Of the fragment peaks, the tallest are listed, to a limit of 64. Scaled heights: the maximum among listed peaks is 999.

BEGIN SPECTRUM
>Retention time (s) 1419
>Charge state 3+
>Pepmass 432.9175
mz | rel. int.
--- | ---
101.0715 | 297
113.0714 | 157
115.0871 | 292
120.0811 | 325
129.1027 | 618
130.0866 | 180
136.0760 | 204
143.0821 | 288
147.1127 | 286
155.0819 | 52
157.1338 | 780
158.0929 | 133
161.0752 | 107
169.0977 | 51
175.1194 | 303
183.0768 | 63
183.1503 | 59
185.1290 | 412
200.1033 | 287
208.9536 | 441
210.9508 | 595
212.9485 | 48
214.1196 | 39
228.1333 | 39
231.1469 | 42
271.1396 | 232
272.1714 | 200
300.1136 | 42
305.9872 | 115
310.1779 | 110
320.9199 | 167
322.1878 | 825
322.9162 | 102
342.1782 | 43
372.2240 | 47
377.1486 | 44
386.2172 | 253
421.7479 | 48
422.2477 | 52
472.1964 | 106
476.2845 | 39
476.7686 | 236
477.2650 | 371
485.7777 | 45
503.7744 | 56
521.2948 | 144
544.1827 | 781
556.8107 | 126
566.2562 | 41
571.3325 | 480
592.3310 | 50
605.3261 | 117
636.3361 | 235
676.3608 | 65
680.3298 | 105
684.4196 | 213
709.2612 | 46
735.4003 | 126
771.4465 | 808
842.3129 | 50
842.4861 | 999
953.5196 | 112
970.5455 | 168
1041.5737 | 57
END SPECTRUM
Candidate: LAAAQASIK[Carbamidomethyl]NPR (90%)
Elemental formula: C55H97N19O17
Theoretical neutral mass: 1295.7310 Da
Error: -0.2 ppm
Matched intensity: 53%
Cleavages seen: 11 of 11
From protein: Pyruvate, phosphate dikinase (ppdK, Q181Z4)
Precursor neutral mass: 1295.731 Da
What each peak is:
842.49 y7
771.45 y6
157.13 a2
571.33 y4
185.13 b2
477.27 y8-NH3^2+
175.12 y1
101.07 Imm-Q
115.09 int(AA-CO)
143.08 int(AA)
200.10 int(AQ)
386.22 y3
476.77 y8-H2O^2+
271.14 int(AAQ)
684.42 y5
272.17 y2
970.55 y8
521.29 y9^2+
158.09 y1-NH3
556.81 y10^2+
953.52 y8-NH3
1041.57 y9
592.33 y11^2+
421.75 y7^2+
485.78 y8^2+
342.18 int(AAAQ)
214.12 int(AAA)

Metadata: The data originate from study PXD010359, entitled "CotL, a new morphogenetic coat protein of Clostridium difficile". The biological source of the sample is Clostridioides difficile 630. Proteins were digested with trypsin. Mass spectrometer Q Exactive HF, fragmentation HCD.